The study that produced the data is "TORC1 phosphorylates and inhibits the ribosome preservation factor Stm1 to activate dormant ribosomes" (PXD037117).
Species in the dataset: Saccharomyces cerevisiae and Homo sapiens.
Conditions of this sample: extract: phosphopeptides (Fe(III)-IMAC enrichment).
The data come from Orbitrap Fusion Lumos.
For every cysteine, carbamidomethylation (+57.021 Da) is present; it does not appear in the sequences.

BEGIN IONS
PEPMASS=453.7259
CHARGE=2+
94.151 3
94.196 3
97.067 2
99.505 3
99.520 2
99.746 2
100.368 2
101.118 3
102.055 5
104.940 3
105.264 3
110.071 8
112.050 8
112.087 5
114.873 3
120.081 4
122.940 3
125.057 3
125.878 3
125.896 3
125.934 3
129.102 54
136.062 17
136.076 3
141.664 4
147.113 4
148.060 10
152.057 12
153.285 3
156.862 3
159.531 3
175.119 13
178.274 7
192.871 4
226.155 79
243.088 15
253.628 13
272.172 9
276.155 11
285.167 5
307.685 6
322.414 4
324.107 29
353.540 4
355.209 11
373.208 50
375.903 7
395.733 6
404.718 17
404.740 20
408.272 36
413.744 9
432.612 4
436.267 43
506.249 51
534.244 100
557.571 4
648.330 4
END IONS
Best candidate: RS[Phospho]LPEPK (0.75); or RS[Phospho]LPPEK (0.05)
Ions assigned for the first candidate: 147.113 (y1), 373.208 (y3), 324.107 (b2), 534.244 (b4), 129.102 (y1-H2O), 226.155 (y2-H2O), 355.209 (y3-H2O), 436.267 (b4-H3PO4), 506.249 (a4), 404.740 (precursor-H3PO4^2), 102.055 (imm. E), 112.087 (imm. R-NH3)